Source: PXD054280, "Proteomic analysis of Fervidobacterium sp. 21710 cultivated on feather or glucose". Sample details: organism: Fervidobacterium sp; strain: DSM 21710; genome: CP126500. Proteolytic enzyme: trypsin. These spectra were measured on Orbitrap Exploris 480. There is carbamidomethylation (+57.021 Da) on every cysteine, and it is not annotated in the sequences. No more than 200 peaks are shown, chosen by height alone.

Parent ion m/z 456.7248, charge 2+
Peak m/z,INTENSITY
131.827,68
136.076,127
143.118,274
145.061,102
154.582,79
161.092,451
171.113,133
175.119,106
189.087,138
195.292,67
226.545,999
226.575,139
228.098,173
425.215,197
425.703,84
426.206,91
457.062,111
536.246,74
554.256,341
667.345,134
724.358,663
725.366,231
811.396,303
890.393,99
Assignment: TSGLESYR [confident]
Modifications: none
Formula: C38H61N11O15
Monoisotopic mass: 911.4349 Da
Matched intensity: 67%
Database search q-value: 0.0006
Protein: Histidine triad nucleotide-binding protein (ENT78_10350, A0A7V4KF14)
Observed mass: 911.435 Da
Residues the ladder does not order: S6-Y7
Matched peaks:
136.076  imm Y
143.118  int GL-CO
145.061  int SG
161.092  a2
171.113  int GL
175.119  y1
189.087  b2
228.098  b3-H2O
425.215  y3
536.246  y4-H2O
554.256  y4
667.345  y5
724.358  y6
725.366  y6 13C
811.396  y7